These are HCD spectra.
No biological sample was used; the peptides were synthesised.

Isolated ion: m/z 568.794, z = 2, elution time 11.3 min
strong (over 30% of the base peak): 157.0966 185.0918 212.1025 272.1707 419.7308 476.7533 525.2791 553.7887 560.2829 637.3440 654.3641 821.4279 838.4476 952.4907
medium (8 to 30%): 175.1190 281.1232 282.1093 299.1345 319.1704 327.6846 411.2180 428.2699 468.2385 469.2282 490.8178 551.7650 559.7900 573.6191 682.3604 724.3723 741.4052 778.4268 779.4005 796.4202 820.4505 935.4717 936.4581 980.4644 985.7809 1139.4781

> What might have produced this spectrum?
SPNPSPERPR
Conf.: very strong

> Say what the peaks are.
157.0966 [a2]; 175.1190 [y1]; 185.0918 [b2]; 212.1025 [int PN]; 272.1707 [y2]; 281.1232 [b3-H2O]; 282.1093 [b3-NH3]; 299.1345 [b3]; 319.1704 [y5-NH3^2]; 327.6846 [y5^2]; 411.2180 [y7-NH3^2]; 419.7308 [y7^2]; 428.2699 [y3]; 468.2385 [y8-NH3^2]; 476.7533 [y8^2]; 525.2791 [y9^2]; 559.7900 [precursor-H2O^2]; 560.2829 [precursor-NH3^2]; 637.3440 [y5-NH3]; 654.3641 [y5]; 724.3723 [y6-NH3]; 741.4052 [y6]; 820.4505 [y7-H2O]; 821.4279 [y7-NH3]; 838.4476 [y7]; 935.4717 [y8-NH3]; 952.4907 [y8]

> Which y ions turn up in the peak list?
y1, y2, y3, y5, y6, y7, y8 and y9.